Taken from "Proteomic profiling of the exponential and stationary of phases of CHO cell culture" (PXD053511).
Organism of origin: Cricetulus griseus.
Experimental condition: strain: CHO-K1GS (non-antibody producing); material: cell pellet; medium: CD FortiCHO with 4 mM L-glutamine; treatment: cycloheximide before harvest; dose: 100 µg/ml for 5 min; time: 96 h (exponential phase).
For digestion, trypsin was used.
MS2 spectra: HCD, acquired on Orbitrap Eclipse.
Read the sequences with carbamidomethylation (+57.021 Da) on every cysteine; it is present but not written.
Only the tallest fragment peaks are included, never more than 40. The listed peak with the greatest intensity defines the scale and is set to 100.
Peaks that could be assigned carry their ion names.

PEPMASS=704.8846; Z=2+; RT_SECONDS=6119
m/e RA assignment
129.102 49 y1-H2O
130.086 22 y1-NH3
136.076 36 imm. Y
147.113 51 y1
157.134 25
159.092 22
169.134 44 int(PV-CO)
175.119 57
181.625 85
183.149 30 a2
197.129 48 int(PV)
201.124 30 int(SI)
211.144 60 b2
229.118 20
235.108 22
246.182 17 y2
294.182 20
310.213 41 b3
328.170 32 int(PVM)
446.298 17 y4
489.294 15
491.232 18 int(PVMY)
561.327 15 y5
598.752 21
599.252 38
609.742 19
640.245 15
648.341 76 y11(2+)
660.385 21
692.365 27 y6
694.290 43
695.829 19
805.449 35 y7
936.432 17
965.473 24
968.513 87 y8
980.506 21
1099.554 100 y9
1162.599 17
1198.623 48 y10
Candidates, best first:
- LPVMYLMDSIVK, probability 99%
Elemental formula: C65H109N13O17S2
Calculated monoisotopic mass: 1407.7506 Da
Explained intensity: 63%
Cleavages seen: 10 of 11
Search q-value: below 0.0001
Neutral mass: 1407.755 Da